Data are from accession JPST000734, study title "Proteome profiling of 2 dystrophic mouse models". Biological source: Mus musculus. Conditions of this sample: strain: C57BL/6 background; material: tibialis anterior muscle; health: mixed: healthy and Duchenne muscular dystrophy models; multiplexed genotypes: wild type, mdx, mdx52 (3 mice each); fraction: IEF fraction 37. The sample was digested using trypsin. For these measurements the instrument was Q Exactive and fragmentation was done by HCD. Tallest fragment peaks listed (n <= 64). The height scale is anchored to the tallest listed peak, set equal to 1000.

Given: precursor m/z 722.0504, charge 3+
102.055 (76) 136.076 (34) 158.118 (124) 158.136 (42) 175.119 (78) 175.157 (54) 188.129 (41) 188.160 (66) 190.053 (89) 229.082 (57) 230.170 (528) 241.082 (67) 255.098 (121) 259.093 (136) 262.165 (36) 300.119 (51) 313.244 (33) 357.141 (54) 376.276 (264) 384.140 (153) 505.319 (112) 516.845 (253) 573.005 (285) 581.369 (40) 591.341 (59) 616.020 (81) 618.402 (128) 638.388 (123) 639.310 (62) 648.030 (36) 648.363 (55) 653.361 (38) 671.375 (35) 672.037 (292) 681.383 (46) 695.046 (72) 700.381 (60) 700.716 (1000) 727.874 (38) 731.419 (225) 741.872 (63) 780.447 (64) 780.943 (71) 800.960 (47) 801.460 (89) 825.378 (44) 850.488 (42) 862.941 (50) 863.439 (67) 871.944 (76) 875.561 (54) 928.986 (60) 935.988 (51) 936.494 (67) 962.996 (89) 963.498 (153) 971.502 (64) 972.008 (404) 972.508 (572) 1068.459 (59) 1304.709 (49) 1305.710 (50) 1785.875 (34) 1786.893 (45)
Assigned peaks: immonium E at 102.06, b1 at 190.05, cleaved tag at 230.17, b2-CH4SO at 255.10, y1 at 376.28, b3-CH4SO at 384.14, y2 at 505.32, y5++ at 516.85, y11+++ at 573.01, y6++ at 581.37, y12+++ at 616.02, y3 at 618.40, y7++ at 638.39, b5-CH4SO at 639.31, precursor-CH4SO+++ at 700.72, y9++ at 731.42, y10-NH3++ at 800.96, y10-NH3++ isotope at 801.46, b7-CH4SO at 825.38, y11-NH3++ at 850.49, b9-CH4SO at 1068.46
Sequence: [+42.0106]-M[+15.9949]EEVRGENEGK[+229.1629]LEK[+229.1629] (firm)
Mods: acetylation on the N-terminus, oxidation on M1, a TMT 6/10/11-plex tag on K11 and a TMT 6/10/11-plex tag on K14
Chemical formula: C85[13C]8H156N22[15N]2O32S
Calculated monoisotopic mass: 2163.1247 Da
Mass error: +2.1 ppm
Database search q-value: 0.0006
Observed mass: 2163.129 Da
Stretches of unproven order: V4-R5, G6-E7, G10-K11